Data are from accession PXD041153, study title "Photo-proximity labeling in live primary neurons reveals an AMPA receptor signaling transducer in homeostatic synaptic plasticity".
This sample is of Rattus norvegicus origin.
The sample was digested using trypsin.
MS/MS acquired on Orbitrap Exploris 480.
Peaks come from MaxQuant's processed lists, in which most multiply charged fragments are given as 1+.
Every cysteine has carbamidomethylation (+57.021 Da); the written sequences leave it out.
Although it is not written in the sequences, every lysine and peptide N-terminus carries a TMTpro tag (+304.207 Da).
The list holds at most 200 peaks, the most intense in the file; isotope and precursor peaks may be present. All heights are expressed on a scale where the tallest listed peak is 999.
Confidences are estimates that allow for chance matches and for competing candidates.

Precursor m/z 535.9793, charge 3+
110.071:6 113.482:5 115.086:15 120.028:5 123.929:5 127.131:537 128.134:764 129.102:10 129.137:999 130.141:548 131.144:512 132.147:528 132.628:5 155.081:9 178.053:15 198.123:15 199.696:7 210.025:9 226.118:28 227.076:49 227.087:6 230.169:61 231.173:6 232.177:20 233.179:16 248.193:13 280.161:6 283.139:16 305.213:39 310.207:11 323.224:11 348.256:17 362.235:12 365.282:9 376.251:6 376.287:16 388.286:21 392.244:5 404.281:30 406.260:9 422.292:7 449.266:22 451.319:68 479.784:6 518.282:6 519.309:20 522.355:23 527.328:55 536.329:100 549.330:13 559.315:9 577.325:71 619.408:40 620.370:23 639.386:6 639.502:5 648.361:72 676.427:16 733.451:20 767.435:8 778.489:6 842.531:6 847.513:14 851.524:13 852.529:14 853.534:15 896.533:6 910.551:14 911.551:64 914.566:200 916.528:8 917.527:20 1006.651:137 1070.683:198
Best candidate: GSQAPQGGPAK [high]
Intensity explained: 77% | Bonds covered: 9 of 10 | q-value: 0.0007 | Protein match: Calcium/calmodulin-dependent protein kinase kinase 1 (Camkk1, P97756) | Position in protein: 178-188 | Protein's organism: Rattus norvegicus | Neutral mass: 1604.916 Da
Ions assigned: 451.32 y(1)+, 522.36 y(2)+, 619.41 y(3)+, 310.21 y(3)++, 676.43 y(4)+, 733.45 y(5)+, 479.78 y(7)++, 362.24 b(1)+, 449.27 b(2)+, 577.33 b(3)+, 648.36 b(4)+, 559.32 b(3)-H2O+, 549.33 a(3)+, 620.37 a(4)+, 226.12 int. GPA, 283.14 int. PQG, 305.21 cleaved tag, 127.13 reporter ion, 128.13 reporter ion, 129.14 reporter ion, 130.14 reporter ion, 131.14 reporter ion, 132.15 reporter ion